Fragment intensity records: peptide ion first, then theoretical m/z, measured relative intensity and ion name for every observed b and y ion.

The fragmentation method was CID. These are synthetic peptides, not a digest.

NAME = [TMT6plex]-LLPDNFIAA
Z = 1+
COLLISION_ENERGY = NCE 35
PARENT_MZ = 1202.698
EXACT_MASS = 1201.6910
343.2543; I=4 = b1
456.3383; I=26 = b2
553.3911; I=3 = b3
650.3144; I=1 = y6
668.4180; I=100 = b4
747.3672; I=75 = y7
782.4610; I=9 = b5
860.4512; I=21 = y8
929.5294; I=16 = b6
1042.6134; I=41 = b7
1113.6505; I=41 = b8
END

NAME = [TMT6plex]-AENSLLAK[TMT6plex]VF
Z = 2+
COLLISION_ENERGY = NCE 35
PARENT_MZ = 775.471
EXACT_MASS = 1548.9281
301.2073; I=11 = b1
430.2499; I=10 = b2
544.2928; I=6 = b3
622.4125; I=12 = y3
631.3249; I=9 = b4
643.3976; I=96 = b8++
693.4497; I=100 = y4
744.4089; I=18 = b5
806.5338; I=14 = y5
857.4930; I=19 = b6
919.6178; I=7 = y6
928.5301; I=16 = b7
1006.6498; I=10 = y7
1120.6927; I=14 = y8
1249.7354; I=9 = y9
END

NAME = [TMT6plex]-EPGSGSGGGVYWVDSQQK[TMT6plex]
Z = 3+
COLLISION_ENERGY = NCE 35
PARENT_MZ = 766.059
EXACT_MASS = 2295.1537
316.7001; I=1 = y3++
359.2128; I=31 = b1
360.2161; I=6 = y4++
376.2757; I=42 = y1
456.2656; I=4 = b2
467.2638; I=6 = y6++
504.3343; I=100 = y2
513.2870; I=4 = b3
560.3034; I=18 = y7++
600.3190; I=9 = b4
632.3929; I=17 = y3
641.8351; I=14 = y8++
657.3405; I=5 = b5
691.3693; I=2 = y9++
719.4249; I=22 = y4
744.3726; I=14 = b6
748.3907; I=14 = y11++
801.3940; I=6 = b7
820.4175; I=4 = y13++
834.4518; I=68 = y5
848.9282; I=2 = y14++
858.4155; I=6 = b8
892.4443; I=1 = y15++
915.4370; I=15 = b9
920.9550; I=1 = y16++
933.5203; I=22 = y6
969.4814; I=5 = y17++
1014.5054; I=41 = b10
1119.5996; I=12 = y7
1177.5687; I=42 = b11
1282.6630; I=6 = y8
1363.6479; I=10 = b12
1462.7164; I=4 = b13
1577.7434; I=1 = b14
1664.7754; I=1 = b15
END

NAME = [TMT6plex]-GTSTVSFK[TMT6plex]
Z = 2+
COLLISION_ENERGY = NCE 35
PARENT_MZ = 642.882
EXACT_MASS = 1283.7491
287.1917; I=3 = b1
355.2259; I=2 = y4++
376.2757; I=14 = y1
388.2393; I=4 = b2
475.2714; I=4 = b3
523.3442; I=7 = y2
576.3190; I=10 = b4
610.3762; I=100 = y3
675.3875; I=6 = b5
709.4446; I=5 = y4
762.4195; I=6 = b6
810.4922; I=6 = y5
897.5243; I=6 = y6
909.4879; I=7 = b7
998.5720; I=3 = y7
END

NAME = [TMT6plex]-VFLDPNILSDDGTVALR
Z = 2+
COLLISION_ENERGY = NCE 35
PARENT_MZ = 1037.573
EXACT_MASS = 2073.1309
329.2386; I=7 = b1
476.3070; I=12 = b2
589.3911; I=10 = b3
616.3777; I=33 = y6
704.4180; I=100 = b4
731.4046; I=17 = y7
846.4316; I=2 = y8
915.5137; I=4 = b6
933.4636; I=6 = y9
1046.5476; I=5 = y10
1141.6819; I=5 = b8
1159.6317; I=2 = y11
1228.7139; I=1 = b9
1273.6747; I=1 = y12
1343.7408; I=9 = b10
1370.7274; I=98 = y13
1458.7678; I=14 = b11
1485.7544; I=8 = y14
1598.8384; I=4 = y15
1745.9069; I=6 = y16
1900.0265; I=1 = b16
END

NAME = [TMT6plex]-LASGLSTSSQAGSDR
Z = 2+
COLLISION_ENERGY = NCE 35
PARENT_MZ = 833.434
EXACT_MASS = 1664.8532
290.1459; I=2 = y2
343.2543; I=50 = b1
360.6672; I=2 = y7++
377.1779; I=2 = y3
414.2914; I=43 = b2
434.1994; I=9 = y4
501.3234; I=29 = b3
505.2365; I=15 = y5
558.3448; I=37 = b4
633.2951; I=8 = y6
671.4290; I=56 = b5
720.3271; I=16 = y7
758.4610; I=32 = b6
807.3591; I=21 = y8
859.5087; I=15 = b7
908.4068; I=27 = y9
946.5406; I=17 = b8
995.4388; I=59 = y10
1033.5728; I=11 = b9
1108.5229; I=16 = y11
1161.6312; I=25 = b10
1165.5443; I=45 = y12
1232.6685; I=23 = b11
1252.5764; I=76 = y13
1289.6898; I=9 = b12
1323.6135; I=100 = y14
1376.7219; I=4 = b13
1491.7488; I=84 = b14
END

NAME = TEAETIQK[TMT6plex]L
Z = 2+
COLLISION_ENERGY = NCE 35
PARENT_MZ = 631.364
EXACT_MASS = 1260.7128
231.0975; I=7 = b2
302.1347; I=9 = b3
365.7549; I=2 = y4++
416.2787; I=3 = y5++
431.1772; I=12 = b4
480.8000; I=4 = y6++
489.3598; I=44 = y2
516.3185; I=21 = y7++
532.2249; I=11 = b5
565.8163; I=100 = b8++
580.8398; I=3 = y8++
645.3090; I=18 = b6
730.5024; I=22 = y4
773.3676; I=11 = b7
831.5501; I=25 = y5
960.5927; I=6 = y6
1031.6299; I=8 = y7
END

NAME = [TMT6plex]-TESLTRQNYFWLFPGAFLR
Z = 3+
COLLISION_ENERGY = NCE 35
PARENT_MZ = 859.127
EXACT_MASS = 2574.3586
288.2030; I=1 = y2
331.2179; I=6 = b1
404.2292; I=1 = y7++
435.2714; I=2 = y3
459.2663; I=10 = b6++
460.2605; I=13 = b2
460.7713; I=3 = y8++
506.3085; I=2 = y4
523.2956; I=3 = b7++
547.2925; I=13 = b3
553.8109; I=1 = y9++
563.3300; I=9 = y5
580.3171; I=14 = b8++
627.3452; I=1 = y10++
660.3766; I=81 = b4
661.8488; I=53 = b9++
708.8768; I=1 = y11++
735.3829; I=69 = b10++
761.4243; I=11 = b5
765.8983; I=3 = y12++
807.4512; I=60 = y7
828.4226; I=88 = b11++
829.9276; I=23 = y13++
884.9647; I=100 = b12++
907.9781; I=5 = y14++
917.5254; I=4 = b6
920.5353; I=39 = y8
958.5020; I=92 = y15++
1007.0252; I=6 = b14++
1015.0439; I=3 = y16++
1035.5360; I=13 = b15++
1045.5840; I=4 = b7
1058.5599; I=44 = y17++
1071.0546; I=21 = b16++
1106.6145; I=33 = y9
1123.0813; I=23 = y18++
1144.5887; I=15 = b17++
1159.6268; I=2 = b8
1201.1307; I=27 = b18++
1253.6830; I=15 = y10
1322.6902; I=2 = b9
1416.7463; I=5 = y11
1469.7587; I=6 = b10
1530.7892; I=3 = y12
1655.8379; I=1 = b11
1658.8478; I=3 = y13
1768.9220; I=3 = b12
1915.9966; I=3 = y15
END

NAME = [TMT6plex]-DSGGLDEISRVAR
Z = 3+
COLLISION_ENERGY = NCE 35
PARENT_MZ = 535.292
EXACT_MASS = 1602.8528
175.1190; I=5 = y1
246.1561; I=3 = y2
251.1664; I=1 = y4++
345.2245; I=15 = y3
351.2245; I=24 = y6++
415.7458; I=100 = y7++
432.2292; I=5 = b2
473.2592; I=10 = y8++
489.2506; I=11 = b3
501.3256; I=6 = y4
529.8013; I=5 = y9++
546.2721; I=13 = b4
558.3120; I=2 = y10++
586.8228; I=5 = y11++
588.3576; I=5 = y5
630.3387; I=45 = y12++
659.3562; I=12 = b5
679.8593; I=8 = b11++
701.4417; I=6 = y6
715.3779; I=28 = b12++
774.3831; I=40 = b6
830.4843; I=2 = y7
903.4257; I=12 = b7
END

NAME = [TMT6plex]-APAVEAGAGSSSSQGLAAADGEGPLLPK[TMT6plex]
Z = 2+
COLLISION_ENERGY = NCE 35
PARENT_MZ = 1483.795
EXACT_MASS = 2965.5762
469.2972; I=5 = b3
473.3285; I=73 = y2
568.3656; I=13 = b4
586.4125; I=15 = y3
697.4082; I=21 = b5
699.4966; I=1 = y4
768.4453; I=17 = b6
769.4430; I=4 = y14++
796.5494; I=11 = y5
825.4668; I=11 = b7
853.5709; I=36 = y6
876.9883; I=2 = y16++
896.5039; I=22 = b8
953.5254; I=9 = b9
982.6135; I=3 = y7
1039.6349; I=100 = y8
1040.5574; I=37 = b10
1100.0764; I=2 = y22++
1127.5895; I=4 = b11
1135.5950; I=3 = y23++
1154.6619; I=14 = y9
1214.6215; I=7 = b12
1225.6990; I=17 = y10
1296.7361; I=18 = y11
1301.6534; I=6 = b13
1333.6953; I=10 = y27++
1367.7732; I=17 = y12
1429.7120; I=21 = b14
1486.7335; I=3 = b15
1537.8788; I=16 = y14
1599.8176; I=25 = b16
1665.9373; I=3 = y15
1670.8547; I=23 = b17
1741.8918; I=23 = b18
1752.9694; I=4 = y16
1812.9290; I=17 = b19
1840.0013; I=4 = y17
1927.0334; I=8 = y18
1927.9558; I=88 = b20
1984.9773; I=3 = b21
END

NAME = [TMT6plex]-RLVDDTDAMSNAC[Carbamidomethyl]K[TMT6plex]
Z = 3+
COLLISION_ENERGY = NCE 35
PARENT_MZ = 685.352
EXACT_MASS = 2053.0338
299.7155; I=2 = b3++
304.1754; I=1 = y3++
357.2290; I=34 = b4++
361.1968; I=2 = y4++
376.2757; I=26 = y1
386.2713; I=2 = b1
404.7129; I=2 = y5++
414.7425; I=69 = b5++
465.2663; I=2 = b6++
470.2331; I=1 = y6++
499.3554; I=1 = b2
505.7517; I=4 = y7++
522.7798; I=100 = b7++
536.3064; I=45 = y2
558.2983; I=28 = b8++
563.2651; I=1 = y8++
598.4238; I=6 = b3
607.3435; I=28 = y3
623.8186; I=42 = b9++
667.3346; I=35 = b10++
671.3024; I=22 = y10++
713.4507; I=4 = b4
721.3864; I=18 = y4
724.3561; I=45 = b11++
759.8746; I=48 = b12++
778.3501; I=6 = y12++
808.4185; I=21 = y5
828.4777; I=6 = b5
834.8922; I=1 = y13++
839.8900; I=13 = b13++
929.5254; I=2 = b6
939.4589; I=7 = y6
1010.4960; I=20 = y7
1044.5522; I=4 = b7
1115.5895; I=5 = b8
1125.5229; I=1 = y8
1226.5707; I=8 = y9
1246.6299; I=4 = b9
1333.6620; I=1 = b10
1341.5977; I=4 = y10
END